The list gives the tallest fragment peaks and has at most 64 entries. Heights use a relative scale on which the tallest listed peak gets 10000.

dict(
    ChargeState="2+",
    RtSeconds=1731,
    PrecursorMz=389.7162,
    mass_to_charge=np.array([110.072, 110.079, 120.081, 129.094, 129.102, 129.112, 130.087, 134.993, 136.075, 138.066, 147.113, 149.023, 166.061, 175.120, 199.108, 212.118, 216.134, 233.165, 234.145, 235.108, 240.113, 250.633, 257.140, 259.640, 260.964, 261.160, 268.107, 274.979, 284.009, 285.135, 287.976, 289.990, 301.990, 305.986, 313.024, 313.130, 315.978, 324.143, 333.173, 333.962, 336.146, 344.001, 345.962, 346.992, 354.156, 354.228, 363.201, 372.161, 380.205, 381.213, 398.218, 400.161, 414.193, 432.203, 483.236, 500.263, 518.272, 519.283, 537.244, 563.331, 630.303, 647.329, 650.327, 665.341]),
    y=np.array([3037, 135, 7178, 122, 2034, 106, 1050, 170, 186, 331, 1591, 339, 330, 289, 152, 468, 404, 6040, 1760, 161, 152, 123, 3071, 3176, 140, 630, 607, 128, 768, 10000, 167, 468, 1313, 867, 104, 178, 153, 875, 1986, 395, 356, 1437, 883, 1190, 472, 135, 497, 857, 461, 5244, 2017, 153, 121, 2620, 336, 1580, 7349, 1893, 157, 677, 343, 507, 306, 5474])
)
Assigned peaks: 110.072 (imm. H) | 120.081 (imm. F) | 129.102 (y1-H2O) | 130.087 (y1-NH3) | 147.113 (y1) | 216.134 (y2-H2O) | 233.165 (a2) | 234.145 (y2) | 235.108 (int. FS) | 250.633 (y4-H2O²⁺) | 257.140 (int. FH-CO) | 259.640 (y4²⁺) | 261.160 (b2) | 285.135 (int. FH) | 333.173 (y5²⁺) | 363.201 (y3-H2O) | 380.205 (b3-H2O) | 381.213 (y3) | 398.218 (b3) | 432.203 (int. FHF) | 500.263 (y4-H2O) | 518.272 (y4) | 647.329 (y5-H2O) | 665.341 (y5)
Proposed peptides:
1) LFHFSK (confident)
Elemental formula: C39H55N9O8
Monoisotopic mass: 777.4174 Da
Precursor mass error: +0.6 ppm
Intensity explained: 79%
Bonds covered: 5 of 5
From protein: Solute carrier family 38 member 6 (SLC38A6, Q8IZM9)
Observed mass: 777.418 Da
Order not fixed by the main ion series: none

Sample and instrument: In terms of species, the sample is from Homo sapiens. The protease used was trypsin. Fragmentation type: HCD.